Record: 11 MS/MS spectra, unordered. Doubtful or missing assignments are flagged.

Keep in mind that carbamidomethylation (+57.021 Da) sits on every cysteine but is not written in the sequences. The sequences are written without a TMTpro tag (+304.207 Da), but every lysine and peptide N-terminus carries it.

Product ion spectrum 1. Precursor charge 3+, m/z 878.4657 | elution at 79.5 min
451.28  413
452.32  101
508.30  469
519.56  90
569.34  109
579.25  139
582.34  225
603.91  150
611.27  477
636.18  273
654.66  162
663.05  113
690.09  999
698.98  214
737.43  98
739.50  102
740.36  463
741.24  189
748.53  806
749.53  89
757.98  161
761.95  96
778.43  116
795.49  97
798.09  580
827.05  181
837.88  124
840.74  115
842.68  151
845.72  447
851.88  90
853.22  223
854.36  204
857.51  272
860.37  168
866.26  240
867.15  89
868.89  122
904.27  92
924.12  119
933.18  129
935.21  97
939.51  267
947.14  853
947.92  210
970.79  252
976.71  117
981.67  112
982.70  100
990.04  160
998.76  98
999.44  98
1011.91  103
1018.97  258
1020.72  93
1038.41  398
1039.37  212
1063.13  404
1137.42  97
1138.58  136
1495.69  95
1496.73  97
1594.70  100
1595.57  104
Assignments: 451.28 [y1]; 1138.58 [y7]; 998.76 [y16++]; 1063.13 [y17++]; 636.18 [b3]; 939.51 [b6]; 1038.41 [b7]; 1137.42 [b8]; 1594.70 [b13]; 798.09 [b13++]; 452.32 [y1 M+1]; 1039.37 [b7 M+1]; 1595.57 [b13 M+1]
Potential peptides:
1. DSEDMGVVVSLGTGNRCVK via the M+2 peak (about even)
2. DSEDMGVVVSLGTGN[Deamidated]RCVK via the M+1 peak (less likely)
3. LETSESSVTEGGIALDETGK via the M+2 peak (less likely)

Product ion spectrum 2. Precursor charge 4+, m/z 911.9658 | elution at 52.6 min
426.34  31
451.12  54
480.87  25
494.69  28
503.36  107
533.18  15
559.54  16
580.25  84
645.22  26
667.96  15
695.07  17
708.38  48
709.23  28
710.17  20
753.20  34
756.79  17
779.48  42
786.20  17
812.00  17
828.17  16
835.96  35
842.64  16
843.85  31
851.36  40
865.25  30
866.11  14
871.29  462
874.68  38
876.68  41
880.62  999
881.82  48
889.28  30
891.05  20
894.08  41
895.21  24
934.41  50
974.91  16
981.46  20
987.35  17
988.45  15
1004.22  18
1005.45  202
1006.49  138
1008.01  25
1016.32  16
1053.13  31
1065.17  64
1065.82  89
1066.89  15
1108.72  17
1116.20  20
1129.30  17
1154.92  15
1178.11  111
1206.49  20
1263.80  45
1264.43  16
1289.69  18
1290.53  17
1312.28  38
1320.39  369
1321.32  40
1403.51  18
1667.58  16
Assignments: 451.12 [y1]; 580.25 [y2]; 708.38 [y3]; 779.48 [y4]; 1005.45 [y6]; 503.36 [y6++]; 645.22 [y9++]; 934.41 [b12++]; 1178.11 [b17++]; 1206.49 [b18++]; 1263.80 [b19++]; 1320.39 [b20++]; 851.36 [y13-H2O++]; 709.23 [y3 M+1]
Potential peptides:
1. AEEGGETEAQKEGSEDVGNLPEAQEK via the M+1 peak (almost certain)
Matched intensity: 31% | Bonds covered: 9 of 25 | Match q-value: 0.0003

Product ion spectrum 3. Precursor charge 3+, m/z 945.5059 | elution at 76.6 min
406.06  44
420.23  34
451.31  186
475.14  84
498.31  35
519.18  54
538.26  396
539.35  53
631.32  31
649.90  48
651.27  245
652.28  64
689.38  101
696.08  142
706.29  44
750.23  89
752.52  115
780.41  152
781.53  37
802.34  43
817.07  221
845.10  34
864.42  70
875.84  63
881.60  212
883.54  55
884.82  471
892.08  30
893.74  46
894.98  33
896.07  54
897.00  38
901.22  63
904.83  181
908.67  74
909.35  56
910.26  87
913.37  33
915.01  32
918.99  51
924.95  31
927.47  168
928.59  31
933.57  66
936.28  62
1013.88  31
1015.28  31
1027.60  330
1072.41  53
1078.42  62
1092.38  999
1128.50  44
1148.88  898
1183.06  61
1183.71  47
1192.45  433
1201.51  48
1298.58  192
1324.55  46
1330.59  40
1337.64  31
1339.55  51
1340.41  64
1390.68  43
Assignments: 451.31 [y1]; 538.26 [y2]; 651.27 [y3]; 780.41 [y4]; 1072.41 [y6]; 1201.51 [y7]; 1330.59 [y8]; 1390.68 [b9]; 696.08 [b9++]; 752.52 [b10++]; 817.07 [b11++]; 881.60 [b12++]; 1027.60 [b14++]; 1092.38 [b15++]; 1148.88 [b16++]; 1192.45 [b17++]; 884.82 [y12-H2O++]; 539.35 [y2 M+1]; 652.28 [y3 M+1]; 781.53 [y4 M+1]
Potential peptides:
1. QREVTEITEIEEEYEISK via the M+1 peak (almost certain)
Matched intensity: 66% | Bonds covered: 8 of 17 | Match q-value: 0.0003

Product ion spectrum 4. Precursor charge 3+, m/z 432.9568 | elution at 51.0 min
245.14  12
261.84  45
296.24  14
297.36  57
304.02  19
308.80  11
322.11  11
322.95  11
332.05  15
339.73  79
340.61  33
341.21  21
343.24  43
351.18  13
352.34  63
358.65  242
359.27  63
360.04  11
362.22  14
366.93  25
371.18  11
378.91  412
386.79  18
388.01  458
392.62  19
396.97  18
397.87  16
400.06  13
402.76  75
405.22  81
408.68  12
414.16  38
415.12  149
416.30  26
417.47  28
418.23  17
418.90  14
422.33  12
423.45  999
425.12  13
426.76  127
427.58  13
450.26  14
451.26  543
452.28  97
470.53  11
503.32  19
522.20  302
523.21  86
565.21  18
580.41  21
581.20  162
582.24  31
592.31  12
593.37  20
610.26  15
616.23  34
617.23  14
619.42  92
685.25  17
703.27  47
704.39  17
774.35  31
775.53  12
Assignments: 451.26 [y1]; 522.20 [y2]; 616.23 [b3]; 703.27 [b4]; 352.34 [b4++]; 774.35 [b5]; 388.01 [b5++]; 423.45 [b6++]; 343.24 [b4-H2O++]; 378.91 [b5-H2O++]; 414.16 [b6-H2O++]; 426.76 [p-H2O+++]; 452.28 [y1 M+1]; 523.21 [y2 M+1]; 617.23 [b3 M+1]; 704.39 [b4 M+1]; 775.53 [b5 M+1]
Potential peptides:
1. VVISAAK via the M+1 peak (highly likely)
Matched intensity: 67% | Bonds covered: 4 of 6 | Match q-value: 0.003

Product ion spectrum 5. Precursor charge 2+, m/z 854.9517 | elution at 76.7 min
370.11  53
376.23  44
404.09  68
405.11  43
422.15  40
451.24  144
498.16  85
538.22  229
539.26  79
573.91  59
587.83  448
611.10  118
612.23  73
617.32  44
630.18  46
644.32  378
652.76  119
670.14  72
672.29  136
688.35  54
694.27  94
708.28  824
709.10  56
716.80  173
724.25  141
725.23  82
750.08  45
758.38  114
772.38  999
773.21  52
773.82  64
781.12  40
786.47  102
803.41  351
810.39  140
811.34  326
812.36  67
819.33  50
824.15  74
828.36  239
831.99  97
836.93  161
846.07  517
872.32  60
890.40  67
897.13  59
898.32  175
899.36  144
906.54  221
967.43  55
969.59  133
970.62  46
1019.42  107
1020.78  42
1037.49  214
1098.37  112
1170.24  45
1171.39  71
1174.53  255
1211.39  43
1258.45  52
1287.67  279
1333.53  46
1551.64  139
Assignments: 422.15 [y3]; 672.29 [y5]; 819.33 [y6]; 906.54 [y7]; 1333.53 [y11]; 376.23 [b1]; 617.32 [b3]; 688.35 [b4]; 803.41 [b5]; 890.40 [b6]; 1037.49 [b7]; 1174.53 [b8]; 587.83 [b8++]; 1287.67 [b9]; 644.32 [b9++]; 708.28 [b10++]; 772.38 [b11++]; 404.09 [y3-H2O]; 786.47 [b5-NH3]; 872.32 [b6-H2O]; 1019.42 [b7-H2O]; 846.07 [p-H2O++]
Potential peptides:
1. AQLADSFHLQQF (almost certain)
Matched intensity: 56% | Bonds covered: 10 of 11 | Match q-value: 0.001 | Specificity: one end was not made by the enzyme

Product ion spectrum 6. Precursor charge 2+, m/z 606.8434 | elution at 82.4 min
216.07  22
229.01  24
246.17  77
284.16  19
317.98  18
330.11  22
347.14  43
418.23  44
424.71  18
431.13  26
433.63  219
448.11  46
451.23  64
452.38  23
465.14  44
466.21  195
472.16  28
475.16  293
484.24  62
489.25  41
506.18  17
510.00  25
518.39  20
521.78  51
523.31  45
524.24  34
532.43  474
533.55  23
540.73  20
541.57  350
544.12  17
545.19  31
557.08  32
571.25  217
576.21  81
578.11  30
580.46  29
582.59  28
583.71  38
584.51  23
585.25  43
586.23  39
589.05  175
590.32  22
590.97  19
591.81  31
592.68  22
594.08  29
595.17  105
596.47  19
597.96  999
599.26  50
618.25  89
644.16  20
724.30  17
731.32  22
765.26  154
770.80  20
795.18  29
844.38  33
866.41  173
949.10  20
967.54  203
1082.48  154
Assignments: 246.17 [y2]; 347.14 [y3]; 448.11 [y4]; 595.17 [y5]; 418.23 [b1]; 489.25 [b2]; 618.25 [b3]; 765.26 [b4]; 866.41 [b5]; 967.54 [b6]; 229.01 [y2-NH3]; 330.11 [y3-NH3]; 431.13 [y4-NH3]; 578.11 [y5-NH3]; 590.32 [a3]; 597.96 [p-H2O++]
Potential peptides:
1. IAEFTTNL (almost certain)
Matched intensity: 39% | Bonds covered: 6 of 7 | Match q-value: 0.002 | Specificity: one end was not made by the enzyme

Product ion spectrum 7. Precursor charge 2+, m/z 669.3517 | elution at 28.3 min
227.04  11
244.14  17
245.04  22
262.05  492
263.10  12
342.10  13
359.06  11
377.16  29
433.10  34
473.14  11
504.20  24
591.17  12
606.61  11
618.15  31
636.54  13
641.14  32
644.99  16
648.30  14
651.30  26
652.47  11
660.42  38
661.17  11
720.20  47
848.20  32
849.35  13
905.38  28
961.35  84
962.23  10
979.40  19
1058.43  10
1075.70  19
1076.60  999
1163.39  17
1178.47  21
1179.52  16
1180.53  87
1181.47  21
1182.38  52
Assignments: 262.05 [y2]; 377.16 [y3]; 618.15 [y5]; 905.38 [y8]; 433.10 [b1]; 504.20 [b2]; 720.20 [b4]; 848.20 [b5]; 961.35 [b6]; 1076.60 [b7]; 1163.39 [b8]; 245.04 [y2-NH3]; 1058.43 [b7-H2O]; 660.42 [p-H2O++]; 849.35 [b5 M+1]; 962.23 [b6 M+1]
Potential peptides:
1. QASEQLN[Deamidated]SR (almost certain)
Matched intensity: 81% | Bonds covered: 7 of 8 | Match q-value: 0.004

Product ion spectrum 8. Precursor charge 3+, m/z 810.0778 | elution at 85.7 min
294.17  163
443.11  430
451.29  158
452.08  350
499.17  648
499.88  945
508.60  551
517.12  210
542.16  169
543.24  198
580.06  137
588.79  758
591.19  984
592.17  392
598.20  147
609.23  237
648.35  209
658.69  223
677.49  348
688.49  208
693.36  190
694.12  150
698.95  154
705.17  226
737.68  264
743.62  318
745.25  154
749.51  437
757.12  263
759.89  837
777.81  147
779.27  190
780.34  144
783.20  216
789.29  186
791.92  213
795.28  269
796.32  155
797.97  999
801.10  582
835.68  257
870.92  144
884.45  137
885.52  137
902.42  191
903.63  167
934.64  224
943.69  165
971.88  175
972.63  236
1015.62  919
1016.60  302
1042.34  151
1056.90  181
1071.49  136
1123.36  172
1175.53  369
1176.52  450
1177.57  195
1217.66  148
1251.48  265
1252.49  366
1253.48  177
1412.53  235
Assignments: 542.16 [y5]; 757.12 [y7]; 1251.48 [y12]; 591.19 [b3]; 902.42 [b6]; 1175.53 [b8]; 693.36 [b10++]; 835.68 [b13++]; 971.88 [b16++]; 1123.36 [b19++]; 884.45 [b6-H2O]; 797.97 [b12-H2O++]; 592.17 [b3 M+1]
Potential peptides:
1. NTAPLTLCPLNIGSQGSTDY via the M+2 peak (about even)
2. NTAPLTLCPLN[Deamidated]IGSQGSTDY via the M+1 peak (less likely)

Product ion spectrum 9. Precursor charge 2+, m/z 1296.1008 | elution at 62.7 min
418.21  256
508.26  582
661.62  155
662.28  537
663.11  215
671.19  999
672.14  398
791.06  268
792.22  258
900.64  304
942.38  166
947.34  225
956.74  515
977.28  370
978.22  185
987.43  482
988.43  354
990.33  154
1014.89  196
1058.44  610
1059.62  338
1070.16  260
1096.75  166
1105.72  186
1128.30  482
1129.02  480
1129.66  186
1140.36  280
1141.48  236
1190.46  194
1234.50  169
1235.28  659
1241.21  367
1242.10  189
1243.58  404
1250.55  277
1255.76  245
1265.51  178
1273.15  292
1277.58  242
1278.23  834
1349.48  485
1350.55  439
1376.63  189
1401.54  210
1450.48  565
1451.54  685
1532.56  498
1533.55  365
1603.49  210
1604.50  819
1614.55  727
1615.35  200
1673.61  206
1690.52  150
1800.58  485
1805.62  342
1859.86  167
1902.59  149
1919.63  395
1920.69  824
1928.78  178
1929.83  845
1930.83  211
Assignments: 508.26 [y2]; 671.19 [y3]; 987.43 [y6]; 1058.44 [y7]; 1349.48 [y9]; 1450.48 [y10]; 1928.78 [y14]; 418.21 [b1]; 662.28 [b3]; 977.28 [b6]; 1140.36 [b7]; 1401.54 [b9]; 1532.56 [b10]; 1603.49 [b11]; 1690.52 [b12]; 1919.63 [b14]; 1902.59 [b14-NH3]; 663.11 [b3 M+1]; 672.14 [y3 M+1]; 978.22 [b6 M+1]; 988.43 [y6 M+1]; 1059.62 [y7 M+1]; 1141.48 [b7 M+1]; 1350.55 [y9 M+1]; 1533.55 [b10 M+1]
Potential peptides:
1. LEDEGEYTCMASNDYGK via the M+1 peak (highly likely)
2. LEDEGEYTCMASN[Deamidated]DYGK (less likely)
Matched intensity: 41% | Bonds covered: 11 of 16 | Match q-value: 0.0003

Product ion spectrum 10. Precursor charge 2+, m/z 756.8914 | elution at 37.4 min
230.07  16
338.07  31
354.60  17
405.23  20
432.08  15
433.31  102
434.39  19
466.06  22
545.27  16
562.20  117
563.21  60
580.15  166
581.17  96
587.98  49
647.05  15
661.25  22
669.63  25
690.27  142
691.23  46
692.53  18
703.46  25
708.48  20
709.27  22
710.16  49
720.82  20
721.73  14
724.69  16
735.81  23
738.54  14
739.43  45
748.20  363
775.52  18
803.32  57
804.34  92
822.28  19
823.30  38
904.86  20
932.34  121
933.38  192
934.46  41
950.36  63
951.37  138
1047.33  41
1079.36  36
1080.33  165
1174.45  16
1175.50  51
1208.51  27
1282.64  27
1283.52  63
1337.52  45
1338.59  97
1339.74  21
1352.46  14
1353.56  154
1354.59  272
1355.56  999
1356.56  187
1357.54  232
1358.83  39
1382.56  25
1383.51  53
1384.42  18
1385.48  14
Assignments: 338.07 [y2]; 466.06 [y3]; 580.15 [y4]; 709.27 [y5]; 950.36 [y7]; 1079.36 [y8]; 433.31 [b1]; 562.20 [b2]; 690.27 [b3]; 803.32 [b4]; 1337.52 [b8]; 804.34 [y6-H2O]; 933.38 [y7-NH3]; 932.34 [b5 or y7-H2O]; 748.20 [p-NH3++]; 434.39 [b1 M+1]; 934.46 [y7-NH3 M+1]
Potential peptides:
1. QEQIENQYR via the M+1 peak (highly likely)
Matched intensity: 33% | Bonds covered: 8 of 8 | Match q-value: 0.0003

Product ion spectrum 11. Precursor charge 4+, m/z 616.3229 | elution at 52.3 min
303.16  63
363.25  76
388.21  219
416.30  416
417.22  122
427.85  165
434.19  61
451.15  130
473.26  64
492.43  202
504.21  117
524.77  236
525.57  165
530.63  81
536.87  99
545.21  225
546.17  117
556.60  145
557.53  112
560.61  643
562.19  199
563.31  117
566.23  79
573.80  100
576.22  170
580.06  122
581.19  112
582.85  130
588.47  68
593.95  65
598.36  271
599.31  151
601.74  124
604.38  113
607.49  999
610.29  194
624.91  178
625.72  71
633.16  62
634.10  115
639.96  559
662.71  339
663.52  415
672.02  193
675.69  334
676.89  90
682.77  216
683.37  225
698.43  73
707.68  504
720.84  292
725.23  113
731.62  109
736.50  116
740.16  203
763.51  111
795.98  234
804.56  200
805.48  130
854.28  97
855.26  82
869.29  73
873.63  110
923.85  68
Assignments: 303.16 [y2]; 416.30 [y3]; 545.21 [y4]; 560.61 [y7++]; 624.91 [y8++]; 675.69 [y9++]; 740.16 [y10++]; 804.56 [y11++]; 869.29 [y12++]; 434.19 [b1]; 562.19 [b2]; 725.23 [b3]; 854.28 [b4]; 607.49 [b7++]; 672.02 [b8++]; 707.68 [b9++]; 662.71 [b8-H2O++]; 698.43 [b9-H2O++]; 598.36 [b7-H2O++ or y5-H2O]; 417.22 [y3 M+1]
Potential peptides:
1. EQYEEETEAKAELQR via the M+1 peak (almost certain)
Matched intensity: 45% | Bonds covered: 12 of 14 | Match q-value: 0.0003

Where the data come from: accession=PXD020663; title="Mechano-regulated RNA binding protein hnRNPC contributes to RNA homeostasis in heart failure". Species: Homo sapiens. The study asks how extracellular matrix remodelling in heart failure changes the RNA-binding protein hnRNPC, its localisation to the sarcomeric Z-disk, and alternative splicing. The proteomics part uses hnRNPC immunoprecipitation and TMT-labelled quantitative proteomics. Digested with trypsin. Fragment spectra were generated by CID and measured on Orbitrap Fusion Lumos. Expect fragment mass errors of up to 0.5 m/z.